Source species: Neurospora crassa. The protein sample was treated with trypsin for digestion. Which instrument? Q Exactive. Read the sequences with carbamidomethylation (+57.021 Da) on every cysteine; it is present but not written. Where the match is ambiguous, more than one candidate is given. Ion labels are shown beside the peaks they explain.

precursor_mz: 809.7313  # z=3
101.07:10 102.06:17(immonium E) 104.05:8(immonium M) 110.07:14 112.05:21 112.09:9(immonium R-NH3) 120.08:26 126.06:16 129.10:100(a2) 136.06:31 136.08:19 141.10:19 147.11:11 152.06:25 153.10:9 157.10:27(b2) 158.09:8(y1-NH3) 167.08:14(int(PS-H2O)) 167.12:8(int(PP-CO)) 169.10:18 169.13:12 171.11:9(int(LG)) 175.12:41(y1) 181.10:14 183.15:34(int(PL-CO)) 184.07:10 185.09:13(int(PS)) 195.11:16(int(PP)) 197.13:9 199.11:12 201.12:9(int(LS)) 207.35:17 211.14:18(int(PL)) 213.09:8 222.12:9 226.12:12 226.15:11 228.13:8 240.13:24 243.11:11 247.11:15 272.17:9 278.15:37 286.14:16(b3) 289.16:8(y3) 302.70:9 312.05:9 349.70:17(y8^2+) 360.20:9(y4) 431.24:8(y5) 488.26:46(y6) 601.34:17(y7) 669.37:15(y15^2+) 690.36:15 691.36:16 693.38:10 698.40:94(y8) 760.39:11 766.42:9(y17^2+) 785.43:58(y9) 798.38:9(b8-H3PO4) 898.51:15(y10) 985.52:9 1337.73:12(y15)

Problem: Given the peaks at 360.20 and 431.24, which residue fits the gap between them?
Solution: The difference is 71.04, which corresponds to alanine (A), residue mass 71.04.

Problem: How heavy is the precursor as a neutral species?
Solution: By the relation M = (m/z − 1.00728) × 3, M is 2426.172 Da.

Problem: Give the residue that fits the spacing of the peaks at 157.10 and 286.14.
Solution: The distance between the peaks is 129.04, which fits the residue mass of glutamate (E), 129.04.

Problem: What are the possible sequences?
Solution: GVEMNAIT[+79.9663]PPPPSSALSPLGAAGGR
Reliability: very strong

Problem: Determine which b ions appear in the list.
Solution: b2 and b3.

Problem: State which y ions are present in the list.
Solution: y1, y3, y4, y5, y6, y7, y8, y9, y10, y15 and y17.